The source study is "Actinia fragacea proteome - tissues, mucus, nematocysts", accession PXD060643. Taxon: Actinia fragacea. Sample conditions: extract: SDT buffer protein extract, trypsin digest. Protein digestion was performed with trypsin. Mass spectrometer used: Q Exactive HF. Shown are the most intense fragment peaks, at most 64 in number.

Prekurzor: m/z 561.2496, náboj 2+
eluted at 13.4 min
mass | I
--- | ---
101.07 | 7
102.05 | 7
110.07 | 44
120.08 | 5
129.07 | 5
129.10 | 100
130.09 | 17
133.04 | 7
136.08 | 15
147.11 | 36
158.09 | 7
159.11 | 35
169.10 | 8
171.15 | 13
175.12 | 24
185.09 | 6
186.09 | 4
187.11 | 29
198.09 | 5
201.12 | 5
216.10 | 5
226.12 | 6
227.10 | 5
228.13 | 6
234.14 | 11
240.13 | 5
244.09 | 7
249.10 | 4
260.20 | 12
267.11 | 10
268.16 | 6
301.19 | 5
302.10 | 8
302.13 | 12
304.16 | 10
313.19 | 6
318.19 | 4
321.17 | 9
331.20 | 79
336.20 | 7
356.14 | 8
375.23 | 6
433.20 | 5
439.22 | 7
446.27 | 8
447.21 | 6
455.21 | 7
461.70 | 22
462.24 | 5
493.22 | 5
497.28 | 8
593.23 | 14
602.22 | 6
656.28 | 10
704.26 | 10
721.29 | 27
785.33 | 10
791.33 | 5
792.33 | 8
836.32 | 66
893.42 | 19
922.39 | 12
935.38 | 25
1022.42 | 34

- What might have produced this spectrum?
  VSVDQC[Carbamidomethyl]EER (prob. 0.99)

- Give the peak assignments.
  imm. Q = 101.07, imm. E = 102.05, imm. C(cam) = 133.04, y1-NH3 = 158.09, a2 = 159.11, b2-H2O = 169.10, y1 = 175.12, b2 = 187.11, b3-H2O = 268.16, int SVD = 302.13, y2 = 304.16, y3 = 433.20, y4 = 593.23, y5-NH3 = 704.26, y5 = 721.29, y6 = 836.32, y7 = 935.38, y8 = 1022.42

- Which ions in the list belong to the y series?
  y1, y2, y3, y4, y5, y6, y7 and y8.